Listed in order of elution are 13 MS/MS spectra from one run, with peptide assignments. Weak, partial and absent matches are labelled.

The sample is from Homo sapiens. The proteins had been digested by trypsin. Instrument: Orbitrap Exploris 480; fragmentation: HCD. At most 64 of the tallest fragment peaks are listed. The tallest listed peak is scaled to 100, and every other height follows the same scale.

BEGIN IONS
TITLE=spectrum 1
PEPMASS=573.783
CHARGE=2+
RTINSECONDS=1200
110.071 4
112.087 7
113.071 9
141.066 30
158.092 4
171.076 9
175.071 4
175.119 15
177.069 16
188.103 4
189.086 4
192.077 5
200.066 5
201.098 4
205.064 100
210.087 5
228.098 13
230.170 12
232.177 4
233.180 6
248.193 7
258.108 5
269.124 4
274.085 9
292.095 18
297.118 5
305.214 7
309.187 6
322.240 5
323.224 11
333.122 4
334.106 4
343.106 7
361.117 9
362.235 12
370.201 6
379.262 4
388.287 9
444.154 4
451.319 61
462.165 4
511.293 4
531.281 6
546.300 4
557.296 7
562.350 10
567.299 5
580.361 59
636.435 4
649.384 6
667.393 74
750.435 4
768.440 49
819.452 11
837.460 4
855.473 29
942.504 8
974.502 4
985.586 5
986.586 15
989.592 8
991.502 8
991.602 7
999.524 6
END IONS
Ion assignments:
b2	205.064
y3	667.393
y1	451.319
y2	580.361
y4	768.440
b2-64	141.066
y5	855.473
b3	292.095
a2	177.069
b3-64	228.098
y2-18	562.350
b3-18	274.085
b4-18	361.117
internal ST-18	171.076
y6	942.504
cleaved tag	305.214
y3-18	649.384
y7	999.524
internal ST	189.086
y5-18	837.460
y4-18	750.435
b5-18	462.165
internal SS	175.071
Peptide candidates:
  M(ox)GSSTSEK(tmtpro) (99%)
Formula: C39[13C]7H80N10[15N]2O19S | Intensity explained: 67% | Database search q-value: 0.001 | Protein match: Complement component C6 (C6, P13671) | Location: 900-907

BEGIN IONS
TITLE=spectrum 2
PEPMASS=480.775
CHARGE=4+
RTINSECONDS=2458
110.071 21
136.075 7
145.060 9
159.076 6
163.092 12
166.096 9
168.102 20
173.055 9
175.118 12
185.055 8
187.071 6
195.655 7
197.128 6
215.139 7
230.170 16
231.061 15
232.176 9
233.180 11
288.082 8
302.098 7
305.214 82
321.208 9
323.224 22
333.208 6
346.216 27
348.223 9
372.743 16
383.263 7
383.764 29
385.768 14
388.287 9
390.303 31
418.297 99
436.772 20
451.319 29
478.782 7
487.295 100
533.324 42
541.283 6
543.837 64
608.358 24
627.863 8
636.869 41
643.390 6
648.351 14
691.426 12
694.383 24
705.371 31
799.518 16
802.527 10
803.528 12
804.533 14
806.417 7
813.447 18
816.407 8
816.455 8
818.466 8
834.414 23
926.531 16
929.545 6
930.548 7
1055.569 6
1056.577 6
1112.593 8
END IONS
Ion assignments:
y5(2+)	487.295
b1	418.297
cleaved tag	305.214
y6(2+)	543.837
b2	533.324
y8(2+)	636.869
b4	705.371
a1	390.303
y1	451.319
y7(2+)	608.358
y9(2+)	694.383
b5	834.414
Imm-H	110.071
y4(2+)	436.772
y3(2+)	372.743
internal N(deam)N(deam)	231.061
b3	648.351
internal N(deam)G	173.055
internal N(deam)G-28	145.060
y8-18(2+)	627.863
internal N(deam)N(deam)G	288.082
b5-18	816.407
internal IT	215.139
internal N(deam)GE	302.098
a5	806.417
y5-17(2+)	478.782
internal GE-28	159.076
internal GE	187.071
internal IT-18	197.128
Peptide candidates:
  (tmtpro)-LN(deam)N(deam)GEITQHRK(tmtpro) (99%)
Formula: C70[13C]14H140N20[15N]4O26 | Intensity explained: 66% | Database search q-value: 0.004 | Protein match: C4b-binding protein alpha chain (C4BPA, P04003) | Location: 370-380

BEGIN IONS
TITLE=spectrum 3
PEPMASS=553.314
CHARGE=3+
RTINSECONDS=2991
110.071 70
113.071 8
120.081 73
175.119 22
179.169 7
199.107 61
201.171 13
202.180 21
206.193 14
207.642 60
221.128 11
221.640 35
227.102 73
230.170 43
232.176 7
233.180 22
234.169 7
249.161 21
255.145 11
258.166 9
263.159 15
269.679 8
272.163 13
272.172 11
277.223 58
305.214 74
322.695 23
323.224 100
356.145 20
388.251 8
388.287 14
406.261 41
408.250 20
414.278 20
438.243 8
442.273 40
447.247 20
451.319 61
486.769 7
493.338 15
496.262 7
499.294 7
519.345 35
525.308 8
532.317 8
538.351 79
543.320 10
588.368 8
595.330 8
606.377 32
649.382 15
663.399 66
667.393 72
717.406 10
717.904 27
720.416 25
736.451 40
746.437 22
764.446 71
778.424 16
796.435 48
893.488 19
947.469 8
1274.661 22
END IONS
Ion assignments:
y2	538.351
cleaved tag	305.214
y3	667.393
b5	764.446
b4	663.399
y1	451.319
y4	796.435
b1	406.261
a5	736.451
b2	519.345
b3	606.377
b5-18	746.437
internal PEE	356.145
y5(2+)	447.247
y5	893.488
y4-18	778.424
y3-18	649.382
y2(2+)	269.679
b3-18	588.368
y5-18(2+)	438.243
Peptide candidates:
  (tmtpro)-TLSGTPEESK(tmtpro) with an M+1 precursor (99%)
Formula: C59[13C]14H123N13[15N]4O25 | Intensity explained: 41% | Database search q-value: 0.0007 | Protein match: Isoform 4 of Collagen alpha-3(VI) chain (COL6A3, P12111-4) | Location: 219-228

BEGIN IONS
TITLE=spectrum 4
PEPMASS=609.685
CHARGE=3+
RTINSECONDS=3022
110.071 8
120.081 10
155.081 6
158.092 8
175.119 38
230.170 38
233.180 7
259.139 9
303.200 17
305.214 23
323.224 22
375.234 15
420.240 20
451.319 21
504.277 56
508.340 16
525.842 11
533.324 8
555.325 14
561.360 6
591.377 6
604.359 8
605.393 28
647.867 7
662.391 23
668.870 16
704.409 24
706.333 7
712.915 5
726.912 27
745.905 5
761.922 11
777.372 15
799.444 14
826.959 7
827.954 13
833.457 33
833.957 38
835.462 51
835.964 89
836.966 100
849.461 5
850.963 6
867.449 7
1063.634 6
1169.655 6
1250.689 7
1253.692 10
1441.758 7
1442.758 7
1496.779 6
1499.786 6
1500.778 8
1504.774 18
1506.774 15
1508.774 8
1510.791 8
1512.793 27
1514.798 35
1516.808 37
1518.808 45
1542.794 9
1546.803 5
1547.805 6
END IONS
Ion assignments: -
Peptide candidates: not identified

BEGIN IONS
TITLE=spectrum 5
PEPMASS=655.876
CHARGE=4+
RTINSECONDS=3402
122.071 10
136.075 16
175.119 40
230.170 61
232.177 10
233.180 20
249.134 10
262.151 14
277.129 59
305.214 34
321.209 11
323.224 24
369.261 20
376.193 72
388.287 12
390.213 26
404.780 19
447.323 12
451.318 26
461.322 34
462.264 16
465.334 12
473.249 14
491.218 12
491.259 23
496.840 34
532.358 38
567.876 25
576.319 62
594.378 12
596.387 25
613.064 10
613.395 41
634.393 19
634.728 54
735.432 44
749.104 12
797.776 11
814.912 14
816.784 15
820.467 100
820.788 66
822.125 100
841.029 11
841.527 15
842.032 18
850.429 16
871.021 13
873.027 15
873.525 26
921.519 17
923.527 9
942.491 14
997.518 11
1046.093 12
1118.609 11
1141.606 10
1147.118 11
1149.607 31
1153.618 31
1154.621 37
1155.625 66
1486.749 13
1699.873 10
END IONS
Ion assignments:
y3	376.193
y7(2+)	576.319
b9(2+)	735.432
y1	175.119
b5(2+)	532.358
b4(2+)	496.840
b3(2+)	461.322
cleaved tag	305.214
b7(2+)	596.387
b6(2+)	567.876
b1(2+)	369.261
b2(2+)	404.780
y5(2+)	462.264
Imm-Y	136.075
y13(2+)	850.429
y15(2+)	942.491
y12(2+)	814.912
y2	262.151
y10	1486.749
b13(3+)	749.104
y4	491.218
y5	923.527
Peptide candidates:
  (tmtpro)-K(tmtpro)ALAAAGYDVEK(tmtpro)N(deam)NSR (95%)
Formula: C96[13C]21H193N25[15N]6O35 | Intensity explained: 35% | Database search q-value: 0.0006

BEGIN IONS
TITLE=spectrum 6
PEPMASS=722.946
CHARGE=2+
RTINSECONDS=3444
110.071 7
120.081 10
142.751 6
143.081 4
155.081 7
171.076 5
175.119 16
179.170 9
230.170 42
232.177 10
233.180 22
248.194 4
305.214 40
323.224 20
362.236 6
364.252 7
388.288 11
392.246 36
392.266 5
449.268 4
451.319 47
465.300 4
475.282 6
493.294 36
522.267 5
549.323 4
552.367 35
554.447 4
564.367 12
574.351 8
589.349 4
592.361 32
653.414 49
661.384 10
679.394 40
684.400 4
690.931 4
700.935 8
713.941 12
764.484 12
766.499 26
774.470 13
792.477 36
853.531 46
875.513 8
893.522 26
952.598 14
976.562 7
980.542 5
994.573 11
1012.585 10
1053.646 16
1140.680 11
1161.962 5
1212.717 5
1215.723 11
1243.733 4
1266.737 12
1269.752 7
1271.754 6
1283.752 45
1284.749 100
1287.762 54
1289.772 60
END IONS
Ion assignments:
y3	653.414
y1	451.319
y5	853.531
cleaved tag	305.214
b4	679.394
b2	493.294
b5	792.477
b1	392.246
y2	552.367
b3	592.361
y4	766.499
b6	893.522
y7	1053.646
y6	952.598
b5-18	774.470
a3	564.367
parent-18(2+)	713.941
a5	764.484
b7	994.573
b4-18	661.384
b6-18	875.513
b3-18	574.351
a1	364.252
b7-18	976.562
b2-18	475.282
a2	465.300
Peptide candidates:
  (tmtpro)-STVSLTTK(tmtpro) (99%)
Formula: C51[13C]14H115N11[15N]4O20 | Intensity explained: 52% | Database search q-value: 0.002 | Protein match: Apolipoprotein B-100 (APOB, P04114) | Location: 3412-3419

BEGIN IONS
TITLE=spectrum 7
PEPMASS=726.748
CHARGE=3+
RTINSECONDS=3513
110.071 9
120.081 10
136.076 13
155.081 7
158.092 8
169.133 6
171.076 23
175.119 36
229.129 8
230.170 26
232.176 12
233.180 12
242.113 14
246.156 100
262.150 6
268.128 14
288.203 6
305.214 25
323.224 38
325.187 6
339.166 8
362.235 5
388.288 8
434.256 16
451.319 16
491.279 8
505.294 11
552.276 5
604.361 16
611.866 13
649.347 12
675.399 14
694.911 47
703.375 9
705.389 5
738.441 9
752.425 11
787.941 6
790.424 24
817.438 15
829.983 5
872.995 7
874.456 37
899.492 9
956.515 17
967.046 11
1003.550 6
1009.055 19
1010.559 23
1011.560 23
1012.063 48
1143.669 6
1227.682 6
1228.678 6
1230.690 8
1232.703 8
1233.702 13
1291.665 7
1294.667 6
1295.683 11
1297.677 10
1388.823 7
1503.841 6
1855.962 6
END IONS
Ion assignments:
y2	246.156
y11(2+)	694.911
y1	175.119
cleaved tag	305.214
b5	790.424
y10	956.515
b1	434.256
b3	604.361
b4	675.399
b6(2+)	611.866
b14(2+)	967.046
y12(2+)	752.425
b2	505.294
y7	703.375
b9(2+)	738.441
y9	899.492
y1-17	158.092
y2-17	229.129
internal GP	155.081
y11	1388.823
y15(2+)	872.995
y13(2+)	787.941
y12	1503.841
Peptide candidates:
  (tmtpro)-EAVAN(deam)K(tmtpro)GPVSVGVDAR (99%)
Formula: C82[13C]14H162N22[15N]4O30 | Intensity explained: 44% | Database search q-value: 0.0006 | Protein match: Cathepsin S (CTSS, P25774) | Location: 240-255

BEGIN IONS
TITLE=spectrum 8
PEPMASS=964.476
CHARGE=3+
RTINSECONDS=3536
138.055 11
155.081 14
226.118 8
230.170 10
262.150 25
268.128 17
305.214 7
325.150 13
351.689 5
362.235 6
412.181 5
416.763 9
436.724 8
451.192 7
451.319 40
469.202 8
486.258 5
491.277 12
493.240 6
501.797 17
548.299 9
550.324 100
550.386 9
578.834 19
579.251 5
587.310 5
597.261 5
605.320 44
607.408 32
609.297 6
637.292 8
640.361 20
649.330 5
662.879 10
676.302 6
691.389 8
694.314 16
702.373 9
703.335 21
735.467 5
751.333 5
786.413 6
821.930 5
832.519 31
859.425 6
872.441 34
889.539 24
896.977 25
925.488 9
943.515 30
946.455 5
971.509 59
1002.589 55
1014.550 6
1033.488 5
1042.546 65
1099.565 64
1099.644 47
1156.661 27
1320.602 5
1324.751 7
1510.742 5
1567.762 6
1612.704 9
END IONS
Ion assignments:
y2	262.150
y7	703.335
b5(2+)	640.361
y16	1612.704
cleaved tag	305.214
y9	859.425
b7(2+)	786.413
y14	1320.602
y11	1033.488
y10	946.455
b8(2+)	821.930
Peptide candidates:
  (tmtpro)-K(tmtpro)YTYN(deam)YEAESSSGVPGTADSR (85%)
  anything else (15%)
Formula: C113[13C]14H193N27[15N]4O45 | Intensity explained: 10% | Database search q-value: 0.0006 | Protein match: Apolipoprotein B-100 (APOB, P04114) | Location: 51-71

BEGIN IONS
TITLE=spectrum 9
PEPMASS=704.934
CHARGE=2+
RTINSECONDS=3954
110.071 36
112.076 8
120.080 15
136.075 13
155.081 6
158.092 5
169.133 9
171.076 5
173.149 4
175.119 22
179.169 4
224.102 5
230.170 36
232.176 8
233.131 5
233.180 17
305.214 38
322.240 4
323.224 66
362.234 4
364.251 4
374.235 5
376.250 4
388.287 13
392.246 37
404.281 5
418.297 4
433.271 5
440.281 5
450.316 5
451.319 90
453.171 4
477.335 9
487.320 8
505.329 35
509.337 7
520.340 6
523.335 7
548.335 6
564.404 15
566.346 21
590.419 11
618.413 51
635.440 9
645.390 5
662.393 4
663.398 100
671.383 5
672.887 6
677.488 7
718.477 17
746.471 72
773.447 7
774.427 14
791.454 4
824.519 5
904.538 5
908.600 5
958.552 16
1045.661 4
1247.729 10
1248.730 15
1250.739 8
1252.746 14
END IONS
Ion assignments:
y3	663.398
y1	451.319
b4	746.471
b3	618.413
cleaved tag	305.214
b1	392.246
b2	505.329
y2	566.346
a4	718.477
b6	958.552
y4-17	774.427
a3	590.419
a2	477.335
b2-18	487.320
y4-18	773.447
y2-18	548.335
y5	904.538
y3-18	645.390
y4	791.454
a1	364.251
Peptide candidates:
  (tmtpro)-SLLQPN(deam)K(tmtpro) (99%)
Formula: C51[13C]14H111N11[15N]4O18 | Intensity explained: 55% | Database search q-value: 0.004 | Protein match: Complement component C8 alpha chain (C8A, P07357) | Location: 62-68

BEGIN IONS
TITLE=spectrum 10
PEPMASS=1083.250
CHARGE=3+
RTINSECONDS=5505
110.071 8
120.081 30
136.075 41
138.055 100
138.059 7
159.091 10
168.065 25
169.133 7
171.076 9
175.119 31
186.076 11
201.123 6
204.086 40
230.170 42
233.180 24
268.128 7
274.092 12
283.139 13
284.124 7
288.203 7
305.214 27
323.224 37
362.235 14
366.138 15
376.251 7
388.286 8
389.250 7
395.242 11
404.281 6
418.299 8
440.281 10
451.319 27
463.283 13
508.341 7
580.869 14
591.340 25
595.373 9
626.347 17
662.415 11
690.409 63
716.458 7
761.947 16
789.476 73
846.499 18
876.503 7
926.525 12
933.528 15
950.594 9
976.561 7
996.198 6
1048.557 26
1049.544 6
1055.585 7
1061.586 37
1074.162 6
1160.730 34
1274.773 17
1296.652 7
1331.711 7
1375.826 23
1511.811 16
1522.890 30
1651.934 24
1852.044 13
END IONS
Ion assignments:
b5	789.476
b4	690.409
parent-64(3+)	1061.586
y7	1160.730
y1	175.119
Imm-F	120.081
y10	1522.890
cleaved tag	305.214
b8	1048.557
b3	591.340
y11	1651.934
y9	1375.826
b6	846.499
y8	1274.773
y10(2+)	761.947
b7	933.528
b1	362.235
y7(2+)	580.869
b2	463.283
y13	1852.044
y13(2+)	926.525
a4	662.415
y5	950.594
b11-64	1331.711
y2	288.203
y3	389.250
internal TV	201.123
Peptide candidates:
  (tmtpro)-GTQVVGSDM(ox)TVTVEFTNPLK(tmtpro)ETLR with an M+1 precursor (99%)
Formula: C129[13C]14H238N32[15N]4O46S | Intensity explained: 50% | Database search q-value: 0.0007 | Protein match: Coagulation factor XIII A chain (F13A1, P00488) | Location: 639-662

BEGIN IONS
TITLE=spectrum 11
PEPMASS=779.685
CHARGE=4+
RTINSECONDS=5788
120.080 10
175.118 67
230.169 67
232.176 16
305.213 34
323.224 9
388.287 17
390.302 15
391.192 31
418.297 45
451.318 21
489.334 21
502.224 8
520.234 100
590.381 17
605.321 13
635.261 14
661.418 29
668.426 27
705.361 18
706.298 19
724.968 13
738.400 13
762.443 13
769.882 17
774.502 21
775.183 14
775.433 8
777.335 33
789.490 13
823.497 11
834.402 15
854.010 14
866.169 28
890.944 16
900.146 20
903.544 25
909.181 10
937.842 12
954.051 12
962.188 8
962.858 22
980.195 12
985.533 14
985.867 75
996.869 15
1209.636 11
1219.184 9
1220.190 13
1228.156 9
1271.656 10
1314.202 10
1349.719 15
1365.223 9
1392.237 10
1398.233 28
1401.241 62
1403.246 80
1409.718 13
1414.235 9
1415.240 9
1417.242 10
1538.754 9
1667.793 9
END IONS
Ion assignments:
y4	520.234
y1	175.118
b1	418.297
cleaved tag	305.213
y7	777.335
y3	391.192
b4	661.418
b16(3+)	866.169
b7(2+)	668.426
b6	903.544
b2	489.334
b5	774.502
y19(3+)	900.146
y6	706.298
y10(2+)	705.361
b3	590.381
y11(2+)	769.882
y13(2+)	890.944
y19(2+)	1349.719
a1	390.302
y12(2+)	834.402
y5	635.261
b10(2+)	854.010
parent-18(4+)	775.183
b8(2+)	724.968
y8(2+)	605.321
y10	1409.718
y14(3+)	738.400
b9(2+)	789.490
b12(2+)	954.051
y8	1209.636
b17(3+)	909.181
y18(2+)	1314.202
y12	1667.793
y16(2+)	1228.156
y11	1538.754
parent-17(4+)	775.433
y4-18	502.224
Peptide candidates:
  (tmtpro)-LATALQ(deam)K(tmtpro)LEEAEK(tmtpro)AADESER (99%)
Formula: C116[13C]21H230N28[15N]6O46 | Intensity explained: 58% | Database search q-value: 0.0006

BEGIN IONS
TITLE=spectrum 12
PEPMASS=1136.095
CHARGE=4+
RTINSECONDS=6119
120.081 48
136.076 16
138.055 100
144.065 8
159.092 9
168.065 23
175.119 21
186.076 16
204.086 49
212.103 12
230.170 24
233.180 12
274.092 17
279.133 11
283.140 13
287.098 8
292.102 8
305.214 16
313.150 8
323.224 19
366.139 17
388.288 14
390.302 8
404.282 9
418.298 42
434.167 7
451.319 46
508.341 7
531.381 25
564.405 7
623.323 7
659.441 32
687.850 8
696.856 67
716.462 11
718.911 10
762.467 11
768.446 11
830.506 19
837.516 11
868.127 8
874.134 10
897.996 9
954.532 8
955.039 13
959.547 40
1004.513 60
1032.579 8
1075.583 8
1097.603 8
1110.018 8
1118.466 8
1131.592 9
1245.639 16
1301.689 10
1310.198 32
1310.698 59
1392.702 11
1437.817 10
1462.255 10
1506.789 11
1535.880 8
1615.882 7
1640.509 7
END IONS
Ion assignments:
y8	1004.513
y20(2+) 13C	1310.698
Imm-F	120.081
b1	418.298
b6	959.547
y20(2+)	1310.198
b3	659.441
b2	531.381
y1	175.119
b5	830.506
Imm-Y	136.076
b9	1245.639
cleaved tag	305.214
y13(2+) 13C	955.039
y10(2+)	768.446
b4	716.462
b10	1392.702
y20-17(2+)	1301.689
y9(2+)	718.911
b8	1131.592
y12(2+)	897.996
a1	390.302
y15(2+)	1032.579
y13(2+)	954.532
internal N(deam)GN	287.098
y10	1535.880
internal PNT	313.150
internal N(deam)GNF	434.167
Peptide candidates:
  (tmtpro)-ILQGNEN(deam)GNFIISTDPNTNEGVLC(cam)VVK(tmtpro)PLNYEVNR with an M+1 precursor (90%)
Formula: C186[13C]14H321N49[15N]4O64S | Intensity explained: 48% | Protein match: Desmocollin-1 (DSC1, Q08554) | Location: 394-428

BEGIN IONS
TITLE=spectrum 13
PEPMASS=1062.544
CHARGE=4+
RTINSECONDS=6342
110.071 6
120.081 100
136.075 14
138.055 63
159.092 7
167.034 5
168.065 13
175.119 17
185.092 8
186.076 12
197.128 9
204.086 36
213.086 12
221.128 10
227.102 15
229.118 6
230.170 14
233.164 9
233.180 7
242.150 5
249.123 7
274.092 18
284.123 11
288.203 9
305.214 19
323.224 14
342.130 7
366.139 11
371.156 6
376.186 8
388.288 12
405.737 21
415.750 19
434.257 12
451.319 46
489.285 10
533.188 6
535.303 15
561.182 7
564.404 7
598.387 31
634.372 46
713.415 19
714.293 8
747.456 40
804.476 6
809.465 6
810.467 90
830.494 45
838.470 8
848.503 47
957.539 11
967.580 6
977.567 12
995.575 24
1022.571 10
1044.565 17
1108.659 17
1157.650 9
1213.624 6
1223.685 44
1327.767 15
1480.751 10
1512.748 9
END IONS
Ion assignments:
Imm-F	120.081
y4	810.467
b5	848.503
b3	634.372
y1	451.319
b5-18	830.494
b8	1223.685
b4	747.456
y2	598.387
b6	995.575
y4(2+)	405.737
y3	713.415
cleaved tag	305.214
y6	1044.565
b7	1108.659
internal PE	227.102
b2	535.303
y9	1327.767
internal DP	213.086
b6-18	977.567
b1	434.257
internal PEG	284.123
y5	957.539
internal TF-28	221.128
y7	1157.650
internal FID	376.186
internal DP-28	185.092
internal DPE	342.130
internal TF	249.123
internal ID	229.118
a6	967.580
internal PEGS	371.156
Imm-H	110.071
Peptide candidates:
  (tmtpro)-ETVLTFIDPEGSEVDM(ox)VEEIDHIGIISFPDFK(tmtpro) with an M+1 precursor (70%)
  (tmtpro)-ETVLTFIDP(ox)EGSEVDMVEEIDHIGIISFPDFK(tmtpro) with an M+1 precursor (25%)
Protein match: Complement C5 (C5, P01031) | Location: 158-189